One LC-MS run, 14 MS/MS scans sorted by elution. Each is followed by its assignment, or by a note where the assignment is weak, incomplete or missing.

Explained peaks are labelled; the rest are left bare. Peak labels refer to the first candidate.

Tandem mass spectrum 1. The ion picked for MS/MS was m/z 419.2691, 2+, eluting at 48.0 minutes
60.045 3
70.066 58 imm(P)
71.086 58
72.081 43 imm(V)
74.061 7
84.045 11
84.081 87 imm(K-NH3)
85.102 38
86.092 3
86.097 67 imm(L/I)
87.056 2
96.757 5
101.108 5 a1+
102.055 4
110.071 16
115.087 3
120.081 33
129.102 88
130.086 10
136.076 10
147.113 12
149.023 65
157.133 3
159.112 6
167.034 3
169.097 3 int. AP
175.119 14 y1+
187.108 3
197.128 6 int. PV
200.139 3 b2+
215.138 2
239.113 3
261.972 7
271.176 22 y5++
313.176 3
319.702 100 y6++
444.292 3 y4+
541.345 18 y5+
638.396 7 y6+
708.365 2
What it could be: {"KAPPVIGR": "95%"}
Modified residues: none
Calculated monoisotopic mass: 836.5232 Da
Cleavages seen: 4 of 7
Precursor neutral mass: 836.524 Da

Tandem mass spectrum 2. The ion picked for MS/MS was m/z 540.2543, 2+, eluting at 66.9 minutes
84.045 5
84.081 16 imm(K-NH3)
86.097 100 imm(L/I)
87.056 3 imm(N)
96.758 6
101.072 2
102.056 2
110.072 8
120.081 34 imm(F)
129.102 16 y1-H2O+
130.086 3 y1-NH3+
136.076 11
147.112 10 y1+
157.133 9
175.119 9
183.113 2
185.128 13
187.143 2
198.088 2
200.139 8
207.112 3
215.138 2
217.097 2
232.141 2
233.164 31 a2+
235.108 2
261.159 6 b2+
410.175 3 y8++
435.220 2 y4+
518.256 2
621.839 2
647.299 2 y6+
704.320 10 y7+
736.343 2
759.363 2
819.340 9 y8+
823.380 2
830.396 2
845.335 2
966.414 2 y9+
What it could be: {"IFDGPDSNSK": "99%"}
Modified residues: none
Calculated monoisotopic mass: 1078.4931 Da
Cleavages seen: 6 of 9
Precursor neutral mass: 1078.494 Da

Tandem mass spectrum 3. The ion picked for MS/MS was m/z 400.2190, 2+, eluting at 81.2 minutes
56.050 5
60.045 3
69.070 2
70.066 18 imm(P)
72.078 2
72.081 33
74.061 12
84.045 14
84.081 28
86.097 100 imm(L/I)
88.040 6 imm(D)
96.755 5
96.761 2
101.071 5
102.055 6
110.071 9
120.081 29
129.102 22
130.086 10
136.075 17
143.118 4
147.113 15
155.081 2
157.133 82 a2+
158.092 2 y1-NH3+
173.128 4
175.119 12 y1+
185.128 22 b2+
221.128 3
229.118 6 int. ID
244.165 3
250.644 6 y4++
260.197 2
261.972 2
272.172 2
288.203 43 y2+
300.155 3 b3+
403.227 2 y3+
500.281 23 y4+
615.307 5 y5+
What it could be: {"AIDPDLR": "99%"}
Modified residues: none
Calculated monoisotopic mass: 798.4236 Da
Cleavages seen: 5 of 6
Precursor neutral mass: 798.423 Da

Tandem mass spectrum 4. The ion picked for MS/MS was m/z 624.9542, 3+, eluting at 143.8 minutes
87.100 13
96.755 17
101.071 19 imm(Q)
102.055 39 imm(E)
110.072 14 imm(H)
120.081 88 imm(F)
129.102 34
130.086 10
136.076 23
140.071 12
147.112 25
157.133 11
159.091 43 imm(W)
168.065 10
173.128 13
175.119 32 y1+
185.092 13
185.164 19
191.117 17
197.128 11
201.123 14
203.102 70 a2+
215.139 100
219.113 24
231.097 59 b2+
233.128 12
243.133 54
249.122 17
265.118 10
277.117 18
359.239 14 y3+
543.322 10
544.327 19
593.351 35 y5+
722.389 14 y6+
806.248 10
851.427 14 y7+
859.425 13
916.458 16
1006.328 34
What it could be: {"TEFEWSNQEEPHAIR": "90%"}
Modified residues: none
Calculated monoisotopic mass: 1871.8438 Da
Cleavages seen: 6 of 14
Precursor neutral mass: 1871.841 Da

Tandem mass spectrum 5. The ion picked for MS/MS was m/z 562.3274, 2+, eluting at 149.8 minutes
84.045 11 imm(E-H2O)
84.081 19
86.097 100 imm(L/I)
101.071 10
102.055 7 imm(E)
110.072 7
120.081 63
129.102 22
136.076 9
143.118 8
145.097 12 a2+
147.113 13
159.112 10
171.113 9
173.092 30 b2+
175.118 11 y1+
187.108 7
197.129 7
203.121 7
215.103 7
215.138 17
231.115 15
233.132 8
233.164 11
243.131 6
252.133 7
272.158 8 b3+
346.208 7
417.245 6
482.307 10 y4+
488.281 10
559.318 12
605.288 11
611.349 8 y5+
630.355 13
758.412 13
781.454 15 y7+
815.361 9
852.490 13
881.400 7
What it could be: {"TAVAGIEPLPR": "99%"}
Modified residues: none
Calculated monoisotopic mass: 1122.6397 Da
Cleavages seen: 6 of 10
Precursor neutral mass: 1122.640 Da
Likely co-fragmented peptide: APM(+15.99)PETTALGAAAAAGAAK, charge 3, m/z 562.62; its peaks: 147.113 y1+, 346.208 y4+, 417.245 y5+, 488.281 y6+, 559.318 y7+, 630.355 y8+, 758.412 y10+, 815.361 b8+

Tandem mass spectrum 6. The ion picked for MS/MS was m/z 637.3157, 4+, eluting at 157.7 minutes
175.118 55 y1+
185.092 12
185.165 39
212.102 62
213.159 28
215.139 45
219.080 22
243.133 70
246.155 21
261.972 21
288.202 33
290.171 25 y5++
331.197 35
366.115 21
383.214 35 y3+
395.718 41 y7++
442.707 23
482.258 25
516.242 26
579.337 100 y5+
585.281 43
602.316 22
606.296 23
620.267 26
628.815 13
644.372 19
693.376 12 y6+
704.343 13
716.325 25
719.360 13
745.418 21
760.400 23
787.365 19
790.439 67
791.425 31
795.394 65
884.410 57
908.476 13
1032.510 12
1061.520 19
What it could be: {"GPSESAVTSSDRDIWPAPNPVAHR": "60%"}
Precursor neutral mass: 2545.234 Da

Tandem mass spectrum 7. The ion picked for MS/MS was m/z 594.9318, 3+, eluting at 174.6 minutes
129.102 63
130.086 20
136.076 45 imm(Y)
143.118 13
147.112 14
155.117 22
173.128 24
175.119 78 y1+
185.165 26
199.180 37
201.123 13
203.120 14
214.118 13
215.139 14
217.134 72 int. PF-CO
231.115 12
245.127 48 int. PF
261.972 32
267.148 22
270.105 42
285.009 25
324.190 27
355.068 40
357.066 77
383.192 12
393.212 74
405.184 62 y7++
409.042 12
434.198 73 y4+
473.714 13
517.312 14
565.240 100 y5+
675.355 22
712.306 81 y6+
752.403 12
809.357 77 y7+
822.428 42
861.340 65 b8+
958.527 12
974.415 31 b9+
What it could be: {"SEETHGYGIPFMGSDR": "90%"}
Modified residues: none
Calculated monoisotopic mass: 1781.7679 Da
Cleavages seen: 6 of 15
Precursor neutral mass: 1781.774 Da

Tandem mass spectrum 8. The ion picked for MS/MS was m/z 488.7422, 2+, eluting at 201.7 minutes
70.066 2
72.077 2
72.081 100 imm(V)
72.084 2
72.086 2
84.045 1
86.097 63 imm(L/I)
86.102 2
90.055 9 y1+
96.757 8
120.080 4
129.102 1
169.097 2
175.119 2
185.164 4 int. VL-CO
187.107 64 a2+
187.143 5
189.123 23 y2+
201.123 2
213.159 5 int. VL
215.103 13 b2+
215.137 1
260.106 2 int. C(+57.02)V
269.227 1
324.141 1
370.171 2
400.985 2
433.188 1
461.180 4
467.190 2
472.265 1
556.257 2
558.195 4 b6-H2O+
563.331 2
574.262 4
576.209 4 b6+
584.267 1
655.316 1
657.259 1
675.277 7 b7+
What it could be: {"DVGGSC(+57.02)VLVA": "99%"}
Modified residues: carbamidomethylation on C6
Calculated monoisotopic mass: 975.4695 Da
Cleavages seen: 5 of 9
Precursor neutral mass: 975.470 Da

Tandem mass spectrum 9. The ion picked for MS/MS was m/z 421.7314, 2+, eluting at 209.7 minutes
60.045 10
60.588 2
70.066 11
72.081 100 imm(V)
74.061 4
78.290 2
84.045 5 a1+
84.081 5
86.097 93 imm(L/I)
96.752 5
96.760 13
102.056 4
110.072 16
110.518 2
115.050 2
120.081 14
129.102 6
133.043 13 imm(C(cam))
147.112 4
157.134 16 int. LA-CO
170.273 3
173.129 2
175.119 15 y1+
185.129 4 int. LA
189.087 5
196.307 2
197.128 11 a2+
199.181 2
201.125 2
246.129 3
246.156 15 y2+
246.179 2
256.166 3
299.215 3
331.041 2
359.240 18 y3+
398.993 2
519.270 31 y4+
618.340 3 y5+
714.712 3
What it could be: {"(-17.03)-QLVC(+57.02)LAR": "99%"}
Modified residues: cyclisation to pyroglutamate on the N-terminus and carbamidomethylation on C4
Calculated monoisotopic mass: 841.4480 Da
Cleavages seen: 5 of 6
Precursor neutral mass: 841.448 Da

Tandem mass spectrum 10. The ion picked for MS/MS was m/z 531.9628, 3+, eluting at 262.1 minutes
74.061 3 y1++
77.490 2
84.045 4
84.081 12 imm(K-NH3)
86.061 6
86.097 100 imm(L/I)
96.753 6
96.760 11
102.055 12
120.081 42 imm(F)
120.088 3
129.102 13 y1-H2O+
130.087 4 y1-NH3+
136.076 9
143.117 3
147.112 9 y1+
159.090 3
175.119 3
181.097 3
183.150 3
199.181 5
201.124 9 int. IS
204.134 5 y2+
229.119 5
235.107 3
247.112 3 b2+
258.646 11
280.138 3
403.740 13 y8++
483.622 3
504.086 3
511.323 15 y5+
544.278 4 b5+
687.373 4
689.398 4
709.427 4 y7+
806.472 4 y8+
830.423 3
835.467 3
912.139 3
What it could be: {"VM(+15.99)ISPPFPPTPPIGK": "99%"}
Modified residues: oxidation on M2
Calculated monoisotopic mass: 1592.8636 Da
Cleavages seen: 7 of 14
Precursor neutral mass: 1592.867 Da

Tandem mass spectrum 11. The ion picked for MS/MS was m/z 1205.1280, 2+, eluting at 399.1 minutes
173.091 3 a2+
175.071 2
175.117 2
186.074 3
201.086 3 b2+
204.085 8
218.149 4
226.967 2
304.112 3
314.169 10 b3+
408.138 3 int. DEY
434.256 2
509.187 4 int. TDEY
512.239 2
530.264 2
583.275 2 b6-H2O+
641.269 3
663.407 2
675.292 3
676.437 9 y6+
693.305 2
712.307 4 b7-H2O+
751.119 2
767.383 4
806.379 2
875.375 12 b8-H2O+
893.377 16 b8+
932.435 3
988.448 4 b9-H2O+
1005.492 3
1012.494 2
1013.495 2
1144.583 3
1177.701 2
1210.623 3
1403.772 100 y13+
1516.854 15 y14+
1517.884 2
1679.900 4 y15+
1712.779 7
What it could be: {"AELATDEYIPEGTTLEGFVILK": "90%"}
Modified residues: none
Calculated monoisotopic mass: 2408.2363 Da
Cleavages seen: 6 of 21
Precursor neutral mass: 2408.241 Da

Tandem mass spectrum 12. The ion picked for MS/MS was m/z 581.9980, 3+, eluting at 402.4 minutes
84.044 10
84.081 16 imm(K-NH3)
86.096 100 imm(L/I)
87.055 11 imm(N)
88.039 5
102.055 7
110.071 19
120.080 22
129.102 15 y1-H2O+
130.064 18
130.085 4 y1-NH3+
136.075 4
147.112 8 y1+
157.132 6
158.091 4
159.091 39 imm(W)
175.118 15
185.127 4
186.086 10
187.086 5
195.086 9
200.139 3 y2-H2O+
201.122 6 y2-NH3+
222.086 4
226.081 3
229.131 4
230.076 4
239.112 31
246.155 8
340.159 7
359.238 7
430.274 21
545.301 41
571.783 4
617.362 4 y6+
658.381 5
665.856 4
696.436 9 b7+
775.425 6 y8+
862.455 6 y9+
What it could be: {"KNGLLGLWSGTTANLAK": "90%"}
Modified residues: none
Calculated monoisotopic mass: 1742.9679 Da
Cleavages seen: 5 of 16
Precursor neutral mass: 1742.972 Da
Likely co-fragmented peptide: THTALSGVAHNAFENDIDALAR, charge 4, m/z 581.54; its peaks: 175.118 y1+, 239.112 b2+, 246.155 y2+, 340.159 b3+, 359.238 y3+, 430.274 y4+, 545.301 y5+, 658.381 y6+

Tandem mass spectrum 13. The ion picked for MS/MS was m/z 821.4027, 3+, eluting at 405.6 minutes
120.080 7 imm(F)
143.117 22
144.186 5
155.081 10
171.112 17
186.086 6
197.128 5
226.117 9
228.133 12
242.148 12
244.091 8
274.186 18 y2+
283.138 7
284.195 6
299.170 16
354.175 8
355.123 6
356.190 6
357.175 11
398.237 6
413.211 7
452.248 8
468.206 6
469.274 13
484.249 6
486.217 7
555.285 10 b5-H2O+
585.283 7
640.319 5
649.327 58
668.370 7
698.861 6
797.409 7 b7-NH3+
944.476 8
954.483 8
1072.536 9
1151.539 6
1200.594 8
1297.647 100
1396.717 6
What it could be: {"TTQLEQLC(+57.02)DFLLENPDRDVR": "60%"}
Precursor neutral mass: 2461.186 Da
Likely co-fragmented peptide: AVLNAIEDGALVPGAGAFEIAAHEK, charge 3, m/z 821.77; its peaks: 171.112 b2+, 284.195 b3+, 398.237 b4+, 469.274 b5+, 484.249 y4+, 668.370 y6+, 954.483 b10+, 1072.536 y10+, 1200.594 y12+, 1297.647 y13+, 1396.717 y14+

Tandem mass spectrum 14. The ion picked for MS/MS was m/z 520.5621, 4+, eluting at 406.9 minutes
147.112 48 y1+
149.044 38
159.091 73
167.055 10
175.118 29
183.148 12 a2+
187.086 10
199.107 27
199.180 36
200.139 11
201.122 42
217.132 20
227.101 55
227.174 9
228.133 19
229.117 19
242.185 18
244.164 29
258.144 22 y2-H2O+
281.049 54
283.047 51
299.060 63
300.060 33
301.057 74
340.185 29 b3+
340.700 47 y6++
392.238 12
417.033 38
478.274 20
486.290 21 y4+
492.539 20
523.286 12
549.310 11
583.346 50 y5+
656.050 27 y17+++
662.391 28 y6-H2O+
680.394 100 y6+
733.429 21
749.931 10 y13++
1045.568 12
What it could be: {"IPEIKPFVAYIKPPPIEK": "90%"}
Modified residues: none
Calculated monoisotopic mass: 2078.2180 Da
Cleavages seen: 7 of 17
Precursor neutral mass: 2078.219 Da

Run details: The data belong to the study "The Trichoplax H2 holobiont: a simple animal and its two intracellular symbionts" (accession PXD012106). Sample source (organism): Trichoplax sp. H2. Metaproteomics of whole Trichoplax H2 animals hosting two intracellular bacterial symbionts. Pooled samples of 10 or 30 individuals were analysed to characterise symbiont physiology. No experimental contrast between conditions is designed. Conditions of this sample: material: whole animals. Digestion protease: trypsin. Setup: Q Exactive, HCD.